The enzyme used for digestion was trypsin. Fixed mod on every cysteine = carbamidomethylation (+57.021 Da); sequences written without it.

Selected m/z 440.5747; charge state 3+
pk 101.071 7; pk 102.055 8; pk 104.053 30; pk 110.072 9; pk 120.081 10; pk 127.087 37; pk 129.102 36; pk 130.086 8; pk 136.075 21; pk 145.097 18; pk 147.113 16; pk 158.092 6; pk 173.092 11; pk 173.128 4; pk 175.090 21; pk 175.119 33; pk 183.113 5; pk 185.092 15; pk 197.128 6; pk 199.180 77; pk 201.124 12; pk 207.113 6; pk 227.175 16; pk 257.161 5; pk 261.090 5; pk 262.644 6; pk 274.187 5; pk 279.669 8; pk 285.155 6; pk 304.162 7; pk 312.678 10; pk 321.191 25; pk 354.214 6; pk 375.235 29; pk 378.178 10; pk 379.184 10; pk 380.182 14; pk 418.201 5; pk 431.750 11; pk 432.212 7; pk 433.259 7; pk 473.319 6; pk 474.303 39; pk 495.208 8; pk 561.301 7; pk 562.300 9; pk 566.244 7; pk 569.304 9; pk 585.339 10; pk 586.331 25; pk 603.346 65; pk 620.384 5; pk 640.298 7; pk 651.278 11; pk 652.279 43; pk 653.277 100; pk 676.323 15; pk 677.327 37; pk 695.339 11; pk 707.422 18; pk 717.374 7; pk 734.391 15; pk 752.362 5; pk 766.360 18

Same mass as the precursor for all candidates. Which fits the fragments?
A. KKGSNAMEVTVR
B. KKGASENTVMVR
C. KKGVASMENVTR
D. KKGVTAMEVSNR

Answer: A
Looking at matched b and y ions, we get 9 for A, 3 for B, 3 for C and 2 for D.

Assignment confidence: 0.99
Ion assignments: 102.055 immonium E; 104.053 immonium M; 129.102 b2^2+; 158.092 y1-NH3; 175.119 y1; 257.161 y2-NH3; 274.187 y2; 285.155 b6-NH3^2+; 375.235 y3; 474.303 y4; 569.304 b6-NH3; 585.339 y5-H2O; 586.331 b6; 603.346 y5; 717.374 b7; 734.391 y6